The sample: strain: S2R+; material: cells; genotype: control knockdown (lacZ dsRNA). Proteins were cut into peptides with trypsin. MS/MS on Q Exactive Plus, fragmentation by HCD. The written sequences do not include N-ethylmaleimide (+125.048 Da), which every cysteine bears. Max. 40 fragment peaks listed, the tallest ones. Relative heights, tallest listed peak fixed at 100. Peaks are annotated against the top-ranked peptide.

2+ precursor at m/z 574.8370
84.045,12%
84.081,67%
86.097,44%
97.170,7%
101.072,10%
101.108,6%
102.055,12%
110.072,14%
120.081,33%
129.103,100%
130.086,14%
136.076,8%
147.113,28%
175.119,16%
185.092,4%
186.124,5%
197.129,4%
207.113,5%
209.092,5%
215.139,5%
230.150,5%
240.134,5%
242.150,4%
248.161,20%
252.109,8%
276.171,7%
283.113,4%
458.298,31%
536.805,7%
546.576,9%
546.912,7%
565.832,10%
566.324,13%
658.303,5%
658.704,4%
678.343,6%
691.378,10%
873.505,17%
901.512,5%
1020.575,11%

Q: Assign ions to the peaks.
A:
- y1, 147.113
- y2, 248.161
- y4, 458.298
- y8, 873.505
- y9, 1020.575
- b2, 276.171
- b6, 691.378
- b8, 901.512
- y1-H2O, 129.103
- y1-NH3, 130.086
- y2-H2O, 230.150
- a1, 101.108
- parent-H2O 2+, 565.832
- parent-NH3 2+, 566.324
- int(TI-H2O), 197.129
- int(TI), 215.139
- imm(K-NH3), 84.081
- imm(L/I), 86.097
- imm(F), 120.081

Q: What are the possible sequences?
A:
1. KFSNTIPITK	99%

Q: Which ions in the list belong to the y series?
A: y1, y2, y4, y8 and y9.

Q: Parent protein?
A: LD11307p (Dmel\CG8545, A1Z909), residues 637 to 646 (not unique: other genes encoding it, 1).

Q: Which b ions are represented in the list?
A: b2, b6 and b8.

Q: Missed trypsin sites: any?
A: 1, C-terminal to K1.